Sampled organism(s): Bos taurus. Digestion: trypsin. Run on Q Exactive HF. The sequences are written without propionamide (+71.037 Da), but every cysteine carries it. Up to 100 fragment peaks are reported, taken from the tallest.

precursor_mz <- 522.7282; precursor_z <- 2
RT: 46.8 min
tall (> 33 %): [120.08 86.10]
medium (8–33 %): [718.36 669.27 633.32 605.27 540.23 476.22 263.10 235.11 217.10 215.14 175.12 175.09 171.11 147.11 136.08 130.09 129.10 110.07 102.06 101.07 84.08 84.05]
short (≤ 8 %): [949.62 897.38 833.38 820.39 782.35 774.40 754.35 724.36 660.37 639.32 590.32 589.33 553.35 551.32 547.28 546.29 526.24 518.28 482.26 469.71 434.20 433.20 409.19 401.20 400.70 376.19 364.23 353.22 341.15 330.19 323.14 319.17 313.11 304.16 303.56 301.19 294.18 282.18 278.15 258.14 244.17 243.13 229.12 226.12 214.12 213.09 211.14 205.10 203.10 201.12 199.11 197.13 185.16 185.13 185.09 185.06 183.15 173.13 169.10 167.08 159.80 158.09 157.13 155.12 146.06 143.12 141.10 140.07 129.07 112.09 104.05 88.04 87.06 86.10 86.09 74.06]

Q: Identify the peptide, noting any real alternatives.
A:
  FDIEMSM(+15.99)R [strong]
  FDIEM(+15.99)SMR [very weak]
These differ only in where the modification sits.

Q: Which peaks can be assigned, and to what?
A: 84.05 immonium E-H2O | 86.10 immonium L/I | 88.04 immonium D | 102.06 immonium E | 104.05 immonium M | 112.09 immonium R-NH3 | 120.08 immonium F | 158.09 y1-NH3 | 175.12 y1 | 235.11 a2 | 263.10 b2 | 376.19 b3 | 409.19 y3 | 540.23 y4 | 605.27 y5-CH4SO | 669.27 y5 | 718.36 y6-CH4SO | 782.35 y6 | 833.38 y7-CH4SO | 897.38 y7